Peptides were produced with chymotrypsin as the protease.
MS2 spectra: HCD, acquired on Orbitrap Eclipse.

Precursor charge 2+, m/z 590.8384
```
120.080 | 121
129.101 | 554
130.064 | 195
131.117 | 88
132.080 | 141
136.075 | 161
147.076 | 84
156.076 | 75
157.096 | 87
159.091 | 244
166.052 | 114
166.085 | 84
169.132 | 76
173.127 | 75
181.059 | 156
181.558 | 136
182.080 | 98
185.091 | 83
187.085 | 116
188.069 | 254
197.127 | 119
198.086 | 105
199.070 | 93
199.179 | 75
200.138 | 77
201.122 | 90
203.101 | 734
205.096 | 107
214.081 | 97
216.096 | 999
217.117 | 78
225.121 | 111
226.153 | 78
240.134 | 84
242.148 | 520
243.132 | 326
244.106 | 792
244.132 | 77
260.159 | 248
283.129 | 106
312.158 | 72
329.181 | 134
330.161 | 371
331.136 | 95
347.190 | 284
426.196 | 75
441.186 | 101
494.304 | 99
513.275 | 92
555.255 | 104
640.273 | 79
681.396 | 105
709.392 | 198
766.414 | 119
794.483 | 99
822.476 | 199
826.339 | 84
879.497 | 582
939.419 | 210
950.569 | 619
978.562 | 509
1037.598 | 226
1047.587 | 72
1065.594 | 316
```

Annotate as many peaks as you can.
{"203.101": "y(2) +SP", "513.275": "b(4)", "709.392": "b(6) +PV", "822.476": "b(7) +L", "879.497": "b(8) +G", "978.562": "b(9) +V", "1065.594": "b(10) +S", "185.091": "y(2)-H2O", "1047.587": "b(10)-H2O", "200.138": "a(2)", "681.396": "a(6)", "794.483": "a(7)", "950.569": "a(9)", "1037.598": "a(10)"}

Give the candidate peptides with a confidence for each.
1. LNREPVLGVSP (99%)